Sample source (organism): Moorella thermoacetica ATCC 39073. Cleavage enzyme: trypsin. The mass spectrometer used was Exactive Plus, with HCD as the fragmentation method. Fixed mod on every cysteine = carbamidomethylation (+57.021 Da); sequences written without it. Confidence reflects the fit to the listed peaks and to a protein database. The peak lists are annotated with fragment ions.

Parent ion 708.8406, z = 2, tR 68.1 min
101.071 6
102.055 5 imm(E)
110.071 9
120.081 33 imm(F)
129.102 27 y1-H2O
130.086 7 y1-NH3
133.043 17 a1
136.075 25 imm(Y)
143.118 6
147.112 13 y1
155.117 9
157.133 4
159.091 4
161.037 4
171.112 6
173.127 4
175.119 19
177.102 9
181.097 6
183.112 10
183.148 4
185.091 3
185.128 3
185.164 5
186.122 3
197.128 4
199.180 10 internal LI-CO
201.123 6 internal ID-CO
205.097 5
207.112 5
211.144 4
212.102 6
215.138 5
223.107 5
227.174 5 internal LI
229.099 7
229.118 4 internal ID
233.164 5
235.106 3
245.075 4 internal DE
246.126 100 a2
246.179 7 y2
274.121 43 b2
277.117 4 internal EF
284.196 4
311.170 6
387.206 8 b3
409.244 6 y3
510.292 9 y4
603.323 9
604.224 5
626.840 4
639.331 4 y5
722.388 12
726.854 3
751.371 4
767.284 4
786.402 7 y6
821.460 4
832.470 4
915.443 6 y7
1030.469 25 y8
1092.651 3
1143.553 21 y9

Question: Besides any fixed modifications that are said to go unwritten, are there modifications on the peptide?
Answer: No modifications to list.

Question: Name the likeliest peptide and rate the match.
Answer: CLIDEFETYVK (0.99)

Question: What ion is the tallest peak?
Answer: Ion: a2. m/z: 246.126. Corresponds to the first 2 residues (CL), charge 1+, minus CO.

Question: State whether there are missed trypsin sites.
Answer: No missed cleavages.

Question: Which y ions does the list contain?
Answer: y1, y2, y3, y4, y5, y6, y7, y8 and y9.